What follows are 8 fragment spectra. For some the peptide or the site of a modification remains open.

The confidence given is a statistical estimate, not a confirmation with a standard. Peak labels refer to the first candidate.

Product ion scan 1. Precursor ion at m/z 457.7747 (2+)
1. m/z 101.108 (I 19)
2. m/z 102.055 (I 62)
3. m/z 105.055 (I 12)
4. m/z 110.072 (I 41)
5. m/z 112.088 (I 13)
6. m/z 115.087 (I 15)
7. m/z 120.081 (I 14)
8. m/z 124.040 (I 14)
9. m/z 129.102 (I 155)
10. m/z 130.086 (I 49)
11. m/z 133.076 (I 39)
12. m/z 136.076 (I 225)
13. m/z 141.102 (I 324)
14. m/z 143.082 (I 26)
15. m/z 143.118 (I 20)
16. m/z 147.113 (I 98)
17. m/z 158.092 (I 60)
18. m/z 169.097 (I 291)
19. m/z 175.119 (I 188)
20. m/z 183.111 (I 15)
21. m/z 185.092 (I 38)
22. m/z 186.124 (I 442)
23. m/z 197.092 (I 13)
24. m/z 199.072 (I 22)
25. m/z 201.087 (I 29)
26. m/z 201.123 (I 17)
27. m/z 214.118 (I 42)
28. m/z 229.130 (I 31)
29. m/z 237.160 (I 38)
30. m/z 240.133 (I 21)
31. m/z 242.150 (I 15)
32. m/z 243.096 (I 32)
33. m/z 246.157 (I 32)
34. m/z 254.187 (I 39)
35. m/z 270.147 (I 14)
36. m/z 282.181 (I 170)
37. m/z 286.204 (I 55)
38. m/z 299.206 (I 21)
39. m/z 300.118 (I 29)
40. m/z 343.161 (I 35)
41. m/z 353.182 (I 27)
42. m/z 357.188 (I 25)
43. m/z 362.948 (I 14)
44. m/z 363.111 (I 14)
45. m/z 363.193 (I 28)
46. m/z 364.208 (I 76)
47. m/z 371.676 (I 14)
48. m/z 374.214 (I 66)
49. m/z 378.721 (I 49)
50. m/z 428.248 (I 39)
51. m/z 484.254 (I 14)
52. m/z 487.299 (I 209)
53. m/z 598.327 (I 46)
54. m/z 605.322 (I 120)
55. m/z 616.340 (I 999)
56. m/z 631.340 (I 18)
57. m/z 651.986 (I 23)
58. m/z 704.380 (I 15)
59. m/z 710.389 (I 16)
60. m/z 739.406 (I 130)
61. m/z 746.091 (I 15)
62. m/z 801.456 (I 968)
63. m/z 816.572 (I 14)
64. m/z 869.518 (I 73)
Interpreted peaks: 175.119 (y1+) | 246.157 (y2+) | 374.214 (y3+) | 487.299 (y4+) | 616.340 (y5+) | 801.456 (y6+) | 299.206 (b2+) | 428.248 (b3+) | 158.092 (y1-NH3+) | 229.130 (y2-NH3+) | 357.188 (y3-NH3+) | 598.327 (y5-H2O+) | 282.181 (b2-NH3+) | 242.150 (internal LQ) | 102.055 (imm(E)) | 112.088 (imm(R-NH3))
Rank 1: LK(+57.02)ELQAR
Match probability: 45%
Alternatives: IK(+57.02)ELQAR (prob. 45%)
These differ only by I and L, which have the same mass.

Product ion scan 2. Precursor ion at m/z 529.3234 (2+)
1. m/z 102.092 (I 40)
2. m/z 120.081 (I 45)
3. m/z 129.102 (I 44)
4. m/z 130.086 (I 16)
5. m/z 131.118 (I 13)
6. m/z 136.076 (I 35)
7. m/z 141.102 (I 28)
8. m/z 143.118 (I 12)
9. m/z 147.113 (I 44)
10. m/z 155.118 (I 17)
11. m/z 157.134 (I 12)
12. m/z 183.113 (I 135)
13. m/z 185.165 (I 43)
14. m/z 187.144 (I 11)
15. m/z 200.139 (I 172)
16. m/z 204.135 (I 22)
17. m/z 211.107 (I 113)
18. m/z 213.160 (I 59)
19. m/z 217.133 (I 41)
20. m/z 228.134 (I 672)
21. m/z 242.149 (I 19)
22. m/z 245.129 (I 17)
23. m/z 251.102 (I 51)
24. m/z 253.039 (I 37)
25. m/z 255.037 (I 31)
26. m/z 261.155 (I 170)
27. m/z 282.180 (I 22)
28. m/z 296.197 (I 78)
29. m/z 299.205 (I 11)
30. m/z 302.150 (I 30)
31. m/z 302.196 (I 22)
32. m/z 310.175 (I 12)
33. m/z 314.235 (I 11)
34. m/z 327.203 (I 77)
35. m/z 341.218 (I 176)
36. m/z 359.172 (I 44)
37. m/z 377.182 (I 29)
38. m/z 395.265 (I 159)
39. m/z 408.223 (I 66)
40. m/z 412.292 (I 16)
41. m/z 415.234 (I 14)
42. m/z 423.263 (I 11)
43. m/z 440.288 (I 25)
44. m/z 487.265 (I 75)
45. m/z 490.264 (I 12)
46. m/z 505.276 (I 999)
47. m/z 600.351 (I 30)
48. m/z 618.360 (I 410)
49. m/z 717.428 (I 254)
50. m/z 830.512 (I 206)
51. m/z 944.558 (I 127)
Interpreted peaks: 147.113 (y1+) | 204.135 (y2+) | 261.155 (y3+) | 408.223 (y4+) | 505.276 (y5+) | 618.360 (y6+) | 717.428 (y7+) | 830.512 (y8+) | 944.558 (y9+) | 228.134 (b2+) | 341.218 (b3+) | 440.288 (b4+) | 129.102 (y1-H2O+) | 130.086 (y1-NH3+) | 211.107 (b2-NH3+) | 423.263 (b4-NH3+) | 200.139 (a2+) | 412.292 (a4+) | 185.165 (internal LV-CO) | 213.160 (internal LV) | 217.133 (internal PF-CO) | 245.129 (internal PF) | 302.150 (internal PFG) | 327.203 (internal NLV) | 359.172 (internal PFGG) | 415.234 (internal IPFG) | 120.081 (imm(F))
Rank 1: INLVIPFGGK
Match probability: 99%
Intensity explained: 81%; Cleavages seen: 9 of 9; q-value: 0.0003

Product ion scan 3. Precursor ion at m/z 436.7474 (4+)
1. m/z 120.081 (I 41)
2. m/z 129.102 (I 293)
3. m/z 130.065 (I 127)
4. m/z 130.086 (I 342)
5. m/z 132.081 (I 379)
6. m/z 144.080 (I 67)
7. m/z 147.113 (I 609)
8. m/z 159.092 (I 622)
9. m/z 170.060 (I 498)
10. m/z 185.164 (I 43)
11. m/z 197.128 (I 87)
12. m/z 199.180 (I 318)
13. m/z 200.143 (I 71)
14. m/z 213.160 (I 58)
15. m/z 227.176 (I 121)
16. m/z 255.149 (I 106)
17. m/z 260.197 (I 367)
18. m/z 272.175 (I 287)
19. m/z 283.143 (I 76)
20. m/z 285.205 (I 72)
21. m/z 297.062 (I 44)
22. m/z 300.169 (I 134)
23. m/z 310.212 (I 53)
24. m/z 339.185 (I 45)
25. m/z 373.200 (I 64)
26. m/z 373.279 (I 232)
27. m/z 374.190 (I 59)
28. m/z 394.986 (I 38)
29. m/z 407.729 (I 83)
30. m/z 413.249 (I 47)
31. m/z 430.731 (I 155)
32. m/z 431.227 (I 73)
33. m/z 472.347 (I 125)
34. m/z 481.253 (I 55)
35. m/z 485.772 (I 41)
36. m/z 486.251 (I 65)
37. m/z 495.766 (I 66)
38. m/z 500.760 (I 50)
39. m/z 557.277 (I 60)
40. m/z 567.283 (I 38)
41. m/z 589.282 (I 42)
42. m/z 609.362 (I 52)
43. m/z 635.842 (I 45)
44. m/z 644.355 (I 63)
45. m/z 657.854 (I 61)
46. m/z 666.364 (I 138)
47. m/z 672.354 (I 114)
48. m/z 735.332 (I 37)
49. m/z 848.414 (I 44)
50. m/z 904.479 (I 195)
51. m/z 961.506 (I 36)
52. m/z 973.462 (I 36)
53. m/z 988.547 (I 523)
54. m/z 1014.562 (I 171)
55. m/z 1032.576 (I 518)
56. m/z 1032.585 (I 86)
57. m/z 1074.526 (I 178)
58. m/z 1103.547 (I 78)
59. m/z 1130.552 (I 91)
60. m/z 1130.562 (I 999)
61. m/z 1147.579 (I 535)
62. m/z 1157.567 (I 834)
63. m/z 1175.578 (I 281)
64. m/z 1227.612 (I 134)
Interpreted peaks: 147.113 (y1+) | 260.197 (y2+) | 373.279 (y3+) | 472.347 (y4+) | 285.205 (y5++) | 666.364 (y13++) | 300.169 (b2+) | 413.249 (b3+) | 1074.526 (b10+) | 1175.578 (b11+) | 129.102 (y1-H2O+) | 130.086 (y1-NH3+) | 657.854 (y13-NH3++) | 1157.567 (b11-H2O+) | 272.175 (a2+) | 1147.579 (a11+) | 310.212 (internal PVI) | 159.092 (imm(W))
Rank 1: WLLDALPAVGTPVIIK with a calcium ion in place of two protons (+37.947 Da); the site is not settled
Match probability: 90%

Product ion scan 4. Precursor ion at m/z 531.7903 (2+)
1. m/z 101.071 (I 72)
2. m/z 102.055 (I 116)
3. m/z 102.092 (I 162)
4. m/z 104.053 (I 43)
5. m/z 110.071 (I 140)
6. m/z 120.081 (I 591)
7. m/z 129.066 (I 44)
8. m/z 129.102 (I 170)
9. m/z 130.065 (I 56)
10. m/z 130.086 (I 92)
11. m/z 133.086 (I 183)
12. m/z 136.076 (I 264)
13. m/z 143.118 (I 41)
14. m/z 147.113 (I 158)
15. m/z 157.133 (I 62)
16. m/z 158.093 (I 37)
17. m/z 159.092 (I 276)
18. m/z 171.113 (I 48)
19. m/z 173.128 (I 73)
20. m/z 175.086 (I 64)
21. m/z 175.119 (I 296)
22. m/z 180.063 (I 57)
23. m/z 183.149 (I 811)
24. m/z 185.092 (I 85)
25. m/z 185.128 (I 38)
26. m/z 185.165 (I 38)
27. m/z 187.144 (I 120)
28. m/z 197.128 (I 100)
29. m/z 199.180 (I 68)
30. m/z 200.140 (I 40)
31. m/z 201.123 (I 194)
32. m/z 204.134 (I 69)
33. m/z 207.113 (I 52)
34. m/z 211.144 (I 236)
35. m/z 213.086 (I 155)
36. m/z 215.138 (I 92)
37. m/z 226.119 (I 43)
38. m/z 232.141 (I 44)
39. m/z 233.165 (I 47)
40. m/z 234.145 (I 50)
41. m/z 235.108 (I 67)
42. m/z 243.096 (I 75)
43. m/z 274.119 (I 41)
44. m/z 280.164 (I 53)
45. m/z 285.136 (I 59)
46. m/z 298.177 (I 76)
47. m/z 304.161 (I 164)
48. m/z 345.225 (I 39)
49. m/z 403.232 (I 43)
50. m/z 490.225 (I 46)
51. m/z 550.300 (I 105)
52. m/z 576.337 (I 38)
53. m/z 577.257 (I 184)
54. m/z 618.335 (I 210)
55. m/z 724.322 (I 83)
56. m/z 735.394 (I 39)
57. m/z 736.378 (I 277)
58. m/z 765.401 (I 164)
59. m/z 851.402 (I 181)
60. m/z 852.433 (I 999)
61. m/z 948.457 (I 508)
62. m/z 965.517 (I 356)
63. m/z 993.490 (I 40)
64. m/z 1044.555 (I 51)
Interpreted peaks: 175.119 (y1+) | 232.141 (y2+) | 345.225 (y3+) | 618.335 (y5+) | 765.401 (y6+) | 852.433 (y7+) | 965.517 (y8+) | 211.144 (b2+) | 298.177 (b3+) | 158.093 (y1-NH3+) | 280.164 (b3-H2O+) | 183.149 (a2+) | 143.118 (internal IG-CO) | 171.113 (internal IG) | 173.128 (internal LS-CO) | 201.123 (internal LS) | 207.113 (internal SF-CO) | 235.108 (internal SF) | 274.119 (internal SW) | 120.081 (imm(F)) | 159.092 (imm(W))
Rank 1: PLSFSWIGR
Match probability: 99%
Intensity explained: 51%; Cleavages seen: 7 of 8; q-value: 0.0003

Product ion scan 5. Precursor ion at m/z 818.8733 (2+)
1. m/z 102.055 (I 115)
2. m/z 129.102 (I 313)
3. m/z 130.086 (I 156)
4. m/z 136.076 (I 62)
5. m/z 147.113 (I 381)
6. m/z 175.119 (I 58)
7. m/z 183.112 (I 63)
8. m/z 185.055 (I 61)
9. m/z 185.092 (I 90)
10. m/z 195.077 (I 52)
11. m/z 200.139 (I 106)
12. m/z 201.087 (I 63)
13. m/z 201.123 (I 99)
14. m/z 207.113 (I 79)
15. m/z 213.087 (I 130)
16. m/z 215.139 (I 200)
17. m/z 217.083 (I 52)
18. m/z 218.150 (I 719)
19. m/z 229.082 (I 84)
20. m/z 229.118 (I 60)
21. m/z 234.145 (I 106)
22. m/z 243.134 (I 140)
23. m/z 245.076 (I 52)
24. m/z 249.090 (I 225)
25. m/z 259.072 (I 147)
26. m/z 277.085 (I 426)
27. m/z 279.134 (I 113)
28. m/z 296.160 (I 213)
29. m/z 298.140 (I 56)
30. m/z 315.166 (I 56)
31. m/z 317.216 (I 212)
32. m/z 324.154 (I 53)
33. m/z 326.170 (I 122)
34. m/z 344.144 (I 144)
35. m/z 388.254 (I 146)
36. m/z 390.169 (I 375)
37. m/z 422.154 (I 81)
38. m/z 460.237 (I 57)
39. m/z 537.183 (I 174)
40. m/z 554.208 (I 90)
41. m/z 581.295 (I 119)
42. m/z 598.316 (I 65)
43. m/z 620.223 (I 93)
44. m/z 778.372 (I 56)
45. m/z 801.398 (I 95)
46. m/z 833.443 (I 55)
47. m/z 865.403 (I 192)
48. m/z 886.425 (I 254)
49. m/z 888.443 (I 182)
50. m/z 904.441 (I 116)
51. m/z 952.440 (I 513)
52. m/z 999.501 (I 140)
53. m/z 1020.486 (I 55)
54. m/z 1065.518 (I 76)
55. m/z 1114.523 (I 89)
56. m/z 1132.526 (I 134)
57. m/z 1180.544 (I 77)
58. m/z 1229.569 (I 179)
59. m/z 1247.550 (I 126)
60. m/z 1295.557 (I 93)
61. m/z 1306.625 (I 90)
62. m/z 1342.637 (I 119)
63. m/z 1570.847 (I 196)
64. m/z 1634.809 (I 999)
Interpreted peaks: 147.113 (y1+) | 218.150 (y2+) | 317.216 (y3+) | 243.134 (b2+) | 129.102 (y1-H2O+) | 130.086 (y1-NH3+) | 200.139 (y2-H2O+) | 201.123 (y2-NH3+) | 1132.526 (y10-NH3+) | 215.139 (a2+) | 102.055 (imm(E))
Rank 1: LEDEEEM(+15.99)NAELVAK via the M+1 peak
Match probability: 75%

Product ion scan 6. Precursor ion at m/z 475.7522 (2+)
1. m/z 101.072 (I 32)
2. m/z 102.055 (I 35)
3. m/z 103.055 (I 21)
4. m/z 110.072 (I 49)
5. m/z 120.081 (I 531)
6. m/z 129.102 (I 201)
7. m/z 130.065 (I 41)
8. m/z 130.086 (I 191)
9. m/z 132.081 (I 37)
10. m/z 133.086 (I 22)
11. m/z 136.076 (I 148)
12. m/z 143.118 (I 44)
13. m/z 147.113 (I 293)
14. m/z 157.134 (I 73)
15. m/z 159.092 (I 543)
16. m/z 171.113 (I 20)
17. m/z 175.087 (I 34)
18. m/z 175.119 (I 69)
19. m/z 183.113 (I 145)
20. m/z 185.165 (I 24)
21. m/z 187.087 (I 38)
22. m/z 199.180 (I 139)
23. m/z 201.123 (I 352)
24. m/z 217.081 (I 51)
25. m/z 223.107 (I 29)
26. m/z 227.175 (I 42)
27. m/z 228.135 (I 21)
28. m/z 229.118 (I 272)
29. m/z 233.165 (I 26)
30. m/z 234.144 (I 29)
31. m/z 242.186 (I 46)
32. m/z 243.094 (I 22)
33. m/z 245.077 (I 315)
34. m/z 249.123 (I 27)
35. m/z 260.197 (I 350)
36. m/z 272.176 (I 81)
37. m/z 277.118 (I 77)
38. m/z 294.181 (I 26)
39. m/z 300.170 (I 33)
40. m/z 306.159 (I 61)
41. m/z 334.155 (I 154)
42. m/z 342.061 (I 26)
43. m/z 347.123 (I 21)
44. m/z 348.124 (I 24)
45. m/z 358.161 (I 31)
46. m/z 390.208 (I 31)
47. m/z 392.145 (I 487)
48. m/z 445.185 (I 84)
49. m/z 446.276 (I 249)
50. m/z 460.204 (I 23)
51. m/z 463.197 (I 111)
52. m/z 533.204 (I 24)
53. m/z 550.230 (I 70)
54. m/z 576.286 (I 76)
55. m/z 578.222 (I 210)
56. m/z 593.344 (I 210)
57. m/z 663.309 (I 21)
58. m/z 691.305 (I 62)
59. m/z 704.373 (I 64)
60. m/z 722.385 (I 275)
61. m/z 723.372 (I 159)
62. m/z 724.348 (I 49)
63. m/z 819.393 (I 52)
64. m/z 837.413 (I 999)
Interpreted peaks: 147.113 (y1+) | 260.197 (y2+) | 446.276 (y3+) | 593.344 (y4+) | 722.385 (y5+) | 837.413 (y6+) | 229.118 (b2+) | 358.161 (b3+) | 691.305 (b5+) | 129.102 (y1-H2O+) | 130.086 (y1-NH3+) | 242.186 (y2-H2O+) | 704.373 (y5-H2O+) | 201.123 (a2+) | 663.309 (a5+) | 217.081 (internal DE-CO) | 245.077 (internal DE) | 249.123 (internal EF-CO) | 272.176 (internal WL-CO) | 277.118 (internal EF) | 300.170 (internal WL) | 306.159 (internal FW-CO) | 334.155 (internal FW) | 392.145 (internal DEF) | 445.185 (internal EFW-H2O) | 463.197 (internal EFW) | 578.222 (internal DEFW) | 102.055 (imm(E)) | 120.081 (imm(F)) | 159.092 (imm(W))
Rank 1: IDEFWLK
Match probability: 99%
Intensity explained: 79%; Cleavages seen: 6 of 6; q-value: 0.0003

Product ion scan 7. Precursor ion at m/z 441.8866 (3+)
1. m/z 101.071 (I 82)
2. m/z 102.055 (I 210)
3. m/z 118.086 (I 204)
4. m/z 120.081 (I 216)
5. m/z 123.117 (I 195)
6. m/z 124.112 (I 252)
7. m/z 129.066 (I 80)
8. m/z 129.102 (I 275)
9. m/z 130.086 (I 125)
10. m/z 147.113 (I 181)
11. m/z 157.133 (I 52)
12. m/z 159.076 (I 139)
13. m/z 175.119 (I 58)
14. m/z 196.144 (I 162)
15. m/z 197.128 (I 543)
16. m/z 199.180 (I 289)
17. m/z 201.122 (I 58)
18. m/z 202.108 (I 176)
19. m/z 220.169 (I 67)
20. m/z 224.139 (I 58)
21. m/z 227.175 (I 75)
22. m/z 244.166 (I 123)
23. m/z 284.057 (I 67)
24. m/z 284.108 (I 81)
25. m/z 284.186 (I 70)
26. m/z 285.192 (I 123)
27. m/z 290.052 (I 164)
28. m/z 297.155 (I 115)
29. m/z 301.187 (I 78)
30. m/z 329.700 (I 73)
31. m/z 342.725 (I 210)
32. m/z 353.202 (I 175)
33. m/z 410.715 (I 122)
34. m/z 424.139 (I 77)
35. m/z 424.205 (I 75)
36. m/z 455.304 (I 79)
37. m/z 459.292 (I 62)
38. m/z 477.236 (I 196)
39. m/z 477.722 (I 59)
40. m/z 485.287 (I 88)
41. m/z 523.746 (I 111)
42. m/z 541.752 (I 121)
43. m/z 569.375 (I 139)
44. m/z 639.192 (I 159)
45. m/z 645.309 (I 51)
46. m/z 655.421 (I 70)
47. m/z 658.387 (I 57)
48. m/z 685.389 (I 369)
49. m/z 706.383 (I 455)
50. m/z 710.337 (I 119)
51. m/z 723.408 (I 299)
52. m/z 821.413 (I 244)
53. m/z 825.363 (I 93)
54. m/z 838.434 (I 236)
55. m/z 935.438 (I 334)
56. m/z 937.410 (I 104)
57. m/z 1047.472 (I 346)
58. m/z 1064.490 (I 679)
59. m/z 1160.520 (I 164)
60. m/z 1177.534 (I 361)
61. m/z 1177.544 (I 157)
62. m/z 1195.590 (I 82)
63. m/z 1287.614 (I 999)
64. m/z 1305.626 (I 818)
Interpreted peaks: 147.113 (y1+) | 459.292 (y4+) | 838.434 (y7+) | 477.236 (y8++) | 541.752 (y9++) | 1195.590 (y10+) | 639.192 (b5+) | 1177.544 (b10+) | 129.102 (y1-H2O+) | 130.086 (y1-NH3+) | 821.413 (y7-NH3+) | 410.715 (y7-H2O++) | 1064.490 (y9-H2O+) | 224.139 (b2-H2O+) | 1160.520 (b10-NH3+) | 101.071 (a1+) | 102.055 (imm(E))
Rank 1: QLEDDLLALQK + a calcium ion in place of two protons (+37.947 Da) (site open)
Match probability: 90%

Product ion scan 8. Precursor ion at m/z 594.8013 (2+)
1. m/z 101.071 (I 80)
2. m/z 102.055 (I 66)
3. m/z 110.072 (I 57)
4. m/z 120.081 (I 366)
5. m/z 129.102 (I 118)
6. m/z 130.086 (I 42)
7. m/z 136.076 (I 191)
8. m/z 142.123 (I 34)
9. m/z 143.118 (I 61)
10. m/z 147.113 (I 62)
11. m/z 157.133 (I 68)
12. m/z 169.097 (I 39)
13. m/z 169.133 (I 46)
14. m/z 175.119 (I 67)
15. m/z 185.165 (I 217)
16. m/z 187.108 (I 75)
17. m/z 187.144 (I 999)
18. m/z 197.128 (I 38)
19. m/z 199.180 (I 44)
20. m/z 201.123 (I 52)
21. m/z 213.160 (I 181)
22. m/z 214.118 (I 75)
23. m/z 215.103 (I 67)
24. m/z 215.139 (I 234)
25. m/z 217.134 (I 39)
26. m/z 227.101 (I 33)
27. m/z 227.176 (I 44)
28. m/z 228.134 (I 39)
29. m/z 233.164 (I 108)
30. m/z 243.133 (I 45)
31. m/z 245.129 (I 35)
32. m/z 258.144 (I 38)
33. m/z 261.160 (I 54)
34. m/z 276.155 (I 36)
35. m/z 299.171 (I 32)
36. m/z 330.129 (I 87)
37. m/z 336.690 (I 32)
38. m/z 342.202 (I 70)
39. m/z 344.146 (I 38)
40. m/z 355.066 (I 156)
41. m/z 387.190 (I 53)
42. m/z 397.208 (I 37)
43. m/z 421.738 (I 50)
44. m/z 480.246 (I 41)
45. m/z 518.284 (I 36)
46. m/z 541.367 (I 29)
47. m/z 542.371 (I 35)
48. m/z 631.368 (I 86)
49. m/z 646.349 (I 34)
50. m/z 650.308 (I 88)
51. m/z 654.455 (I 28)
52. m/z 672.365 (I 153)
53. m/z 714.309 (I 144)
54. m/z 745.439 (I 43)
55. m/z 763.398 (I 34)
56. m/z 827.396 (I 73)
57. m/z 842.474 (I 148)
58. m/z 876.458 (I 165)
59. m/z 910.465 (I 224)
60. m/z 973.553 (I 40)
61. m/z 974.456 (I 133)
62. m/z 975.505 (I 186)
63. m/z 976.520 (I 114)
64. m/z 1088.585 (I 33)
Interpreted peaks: 147.113 (y1+) | 276.155 (y2+) | 480.246 (y4+) | 714.309 (y6+) | 827.396 (y7+) | 974.456 (y8+) | 215.139 (b2+) | 129.102 (y1-H2O+) | 130.086 (y1-NH3+) | 258.144 (y2-H2O+) | 763.398 (y7-CH4SO+) | 910.465 (y8-CH4SO+) | 197.128 (b2-H2O+) | 187.144 (a2+) | 102.055 (imm(E)) | 120.081 (imm(F))
Rank 1: TIFLSM(+15.99)FGEK
Match probability: 99%
Intensity explained: 43%; Cleavages seen: 6 of 9; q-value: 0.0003

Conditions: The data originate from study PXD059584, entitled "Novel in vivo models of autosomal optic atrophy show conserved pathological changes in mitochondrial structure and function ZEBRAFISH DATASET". Source organism: Danio rerio. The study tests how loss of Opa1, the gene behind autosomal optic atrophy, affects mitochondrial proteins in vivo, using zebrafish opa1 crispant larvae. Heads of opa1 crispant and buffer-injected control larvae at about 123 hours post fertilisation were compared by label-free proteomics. Digestion: trypsin. The spectra were recorded on Q Exactive. Fragment peaks have been charge-reduced to 1+ wherever their charge could be determined.